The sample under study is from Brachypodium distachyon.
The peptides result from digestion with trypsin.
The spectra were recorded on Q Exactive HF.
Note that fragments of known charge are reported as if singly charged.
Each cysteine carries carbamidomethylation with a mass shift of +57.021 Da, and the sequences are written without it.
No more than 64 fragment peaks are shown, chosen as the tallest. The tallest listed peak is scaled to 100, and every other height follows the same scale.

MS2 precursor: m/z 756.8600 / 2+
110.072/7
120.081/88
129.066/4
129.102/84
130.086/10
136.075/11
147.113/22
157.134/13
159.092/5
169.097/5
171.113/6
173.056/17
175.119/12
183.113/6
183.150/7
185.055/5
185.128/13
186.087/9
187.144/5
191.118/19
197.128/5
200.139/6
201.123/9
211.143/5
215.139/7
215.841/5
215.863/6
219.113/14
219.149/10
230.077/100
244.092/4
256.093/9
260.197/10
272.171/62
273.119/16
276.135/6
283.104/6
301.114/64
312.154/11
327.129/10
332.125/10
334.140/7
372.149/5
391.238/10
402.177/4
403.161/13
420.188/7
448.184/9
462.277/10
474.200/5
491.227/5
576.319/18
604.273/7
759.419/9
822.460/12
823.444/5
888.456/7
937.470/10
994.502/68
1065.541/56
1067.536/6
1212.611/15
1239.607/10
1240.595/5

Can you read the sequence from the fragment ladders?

The precursor m/z of 756.8600 at charge 2+ translates to a neutral mass of 1511.705 Da.

y series | from C-terminus | start H2O + H+ (19.018):
y1 147.113: +128.095 = K
y2 260.197: +113.084 = L/I
y3 391.238: +131.041 = M
y4 462.277: +71.039 = A
y5 576.319: +114.042 = N
y7 822.460: +246.141 = possibly F + V (order not shown)
y9 994.502: +172.042 = possibly D + G (order not shown)
y10 1065.541: +71.039 = A
y11 1212.611: +147.070 = F
Step from the last y ion to MH+: 300.10 = a gap that this step does not resolve

b series read N-terminus first; origin at a proton (1.007):
b2 173.056: +172.049 = possibly D + G (order not shown)
b3 230.077: +57.021 = G
b4 301.114: +71.037 = A
b5 448.184: +147.070 = F

These steps get as far as [172.049]GAFA[172.042][246.141]NAMLK, leaving the gaps open. Any L could be I.

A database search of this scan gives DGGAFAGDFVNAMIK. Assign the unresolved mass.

The gap of 172.049 is DG, calculated 172.048.
The gap of 172.042 is GD, calculated 172.048.
The gap of 246.141 is FV, calculated 246.137.
Calculated mass 1511.708 Da; observed 1511.705 Da.

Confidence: 99%
Identified fragments: {"230.077": "b3", "120.081": "F immonium", "129.102": "y1-H2O", "994.502": "y9", "301.114": "b4", "1065.541": "y10", "147.113": "y1", "191.118": "internal-AF-CO", "576.319": "y5", "173.056": "b2", "273.119": "a4", "1212.611": "y11", "219.113": "internal-AF", "822.460": "y7", "130.086": "y1-NH3", "391.238": "y3", "260.197": "y2", "462.277": "y4", "186.087": "internal-NA", "448.184": "b5", "420.188": "a5", "283.104": "b4-H2O", "276.135": "internal-GAF", "244.092": "internal-AGD", "129.066": "internal-GA"}